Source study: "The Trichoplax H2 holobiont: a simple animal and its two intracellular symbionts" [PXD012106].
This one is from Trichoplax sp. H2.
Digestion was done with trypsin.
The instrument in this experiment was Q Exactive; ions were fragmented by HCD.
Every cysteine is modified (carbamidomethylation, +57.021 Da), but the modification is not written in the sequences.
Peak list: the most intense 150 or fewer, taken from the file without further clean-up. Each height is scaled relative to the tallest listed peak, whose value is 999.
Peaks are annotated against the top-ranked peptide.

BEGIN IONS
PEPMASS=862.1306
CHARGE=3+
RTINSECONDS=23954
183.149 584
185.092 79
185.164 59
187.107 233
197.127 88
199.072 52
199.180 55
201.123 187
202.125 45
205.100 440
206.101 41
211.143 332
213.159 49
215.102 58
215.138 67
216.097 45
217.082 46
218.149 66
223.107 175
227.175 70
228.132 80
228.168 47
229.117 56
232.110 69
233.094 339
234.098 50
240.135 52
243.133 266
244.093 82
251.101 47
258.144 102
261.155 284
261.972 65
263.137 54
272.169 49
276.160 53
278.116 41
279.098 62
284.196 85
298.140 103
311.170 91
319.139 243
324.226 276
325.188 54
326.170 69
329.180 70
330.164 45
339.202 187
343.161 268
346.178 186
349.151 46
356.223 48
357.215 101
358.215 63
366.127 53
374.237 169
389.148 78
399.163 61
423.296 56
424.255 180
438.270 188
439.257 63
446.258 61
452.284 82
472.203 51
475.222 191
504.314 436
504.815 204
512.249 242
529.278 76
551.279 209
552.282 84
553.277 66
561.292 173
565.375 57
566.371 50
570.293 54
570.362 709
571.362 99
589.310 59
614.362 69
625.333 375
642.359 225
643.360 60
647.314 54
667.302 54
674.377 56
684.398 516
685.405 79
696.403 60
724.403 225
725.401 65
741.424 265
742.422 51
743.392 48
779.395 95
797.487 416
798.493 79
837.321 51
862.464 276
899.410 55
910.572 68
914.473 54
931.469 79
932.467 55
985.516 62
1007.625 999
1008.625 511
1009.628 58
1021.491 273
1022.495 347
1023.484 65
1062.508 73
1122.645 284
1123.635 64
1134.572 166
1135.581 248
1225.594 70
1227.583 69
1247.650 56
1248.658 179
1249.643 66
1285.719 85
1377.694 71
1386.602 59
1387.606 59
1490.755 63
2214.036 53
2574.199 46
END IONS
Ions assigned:
mz,ion
261.16,y2 +NK
374.24,y3 +L
570.36,y5 +PV
684.40,y6 +N
797.49,y7 +L
910.57,y8 +I
1007.63,y9 +P
504.31,y9^2+
1122.65,y10 +D
1285.72,y11 +Y
205.10,b2 +FG
319.14,b3 +N
529.28,b5 +PL
642.36,b6 +L
741.42,b7 +V
357.22,y3-NH3
399.16,b4-NH3
512.25,b5-NH3
625.33,b6-NH3
724.40,b7-NH3
614.36,a6
183.15,int. PL-CO
185.16,int. LV-CO
187.11,int. DV-CO
197.13,int. PV
199.07,int. ES-H2O
199.18,int. LL-CO
201.12,int. VE-CO
211.14,int. PL
213.16,int. LV
215.10,int. DV
216.10,int. QD-CO
217.08,int. ES
223.11,int. SY-CO
227.18,int. LL
228.13,int. VQ
229.12,int. VE
233.09,int. SY-H2O
244.09,int. QD
251.10,int. SY
279.10,int. YD
311.17,int. NPV
324.23,int. PLL
325.19,int. NPL
326.17,int. DPI
343.16,int. VQD
366.13,int. SYD
423.30,int. PLLV
424.26,int. LNPV
438.27,int. NPLL
439.26,int. DPIL
472.20,int. QDVE
202.13,int. VE-CO 13C
206.10,b2 13C
234.10,int. SY-H2O 13C
504.82,y9^2+ 13C
571.36,y5 13C
643.36,b6 13C
685.41,y6 13C
725.40,b7-NH3 13C
742.42,b7 13C
798.49,y7 13C
1008.63,y9 13C
1009.63,y9 13C2
Plausible peptides:
1) FGNPLLVQDVESYDPILNPVLNK, 99%
Calculated monoisotopic mass: 2583.3585 Da
Precursor mass error: +4.5 ppm
Intensity explained: 66%
Bonds covered: 14 of 22
Protein: Dynein heavy chain, cytosolic (TRIADDRAFT_24890, B3RXD8)
Protein positions: 3630-3652
Observed mass: 2583.370 Da
Order not fixed by the main ion series: F1-G2, P4-L5, Q8-S12, P19-V20, N22-K23